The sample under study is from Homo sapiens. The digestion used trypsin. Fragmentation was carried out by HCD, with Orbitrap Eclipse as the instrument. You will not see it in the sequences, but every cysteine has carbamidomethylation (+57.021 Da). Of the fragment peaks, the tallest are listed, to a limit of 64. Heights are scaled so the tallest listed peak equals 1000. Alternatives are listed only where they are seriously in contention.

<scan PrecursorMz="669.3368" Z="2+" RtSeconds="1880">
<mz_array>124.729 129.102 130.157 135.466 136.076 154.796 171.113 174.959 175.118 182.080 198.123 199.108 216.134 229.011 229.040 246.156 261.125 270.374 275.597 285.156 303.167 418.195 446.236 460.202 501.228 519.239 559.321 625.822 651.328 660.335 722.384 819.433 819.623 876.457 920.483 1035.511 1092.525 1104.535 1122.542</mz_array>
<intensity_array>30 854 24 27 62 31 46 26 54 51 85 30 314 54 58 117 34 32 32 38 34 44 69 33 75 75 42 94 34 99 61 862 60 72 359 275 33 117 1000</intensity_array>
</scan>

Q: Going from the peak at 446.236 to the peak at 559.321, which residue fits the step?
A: A gap of 113.085 fits leucine or isoleucine (L/I), residue mass 113.084.

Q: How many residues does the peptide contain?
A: Residues: 12.

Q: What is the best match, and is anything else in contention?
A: {"SKSDTPYLAEAR": "99%"}

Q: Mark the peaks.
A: y10 = 1122.542; y7 = 819.433; y8 = 920.483; b2 = 216.134; y9 = 1035.511; y10-H2O = 1104.535; y2 = 246.156; parent-H2O^2 = 660.335; y11^2 = 625.822; b2-H2O = 198.123; b5-H2O = 501.228; b5 = 519.239; y4 = 446.236; imm. Y = 136.076; y6 = 722.384; y1 = 175.118; b4 = 418.195; y5 = 559.321; b3-H2O = 285.156; int PY = 261.125; b3 = 303.167; b10 = 1092.525; b2-NH3 = 199.108

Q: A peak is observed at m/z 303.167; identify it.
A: The signal at m/z 303.167 corresponds to b3, namely the first 3 residues (SKS), charge 1+.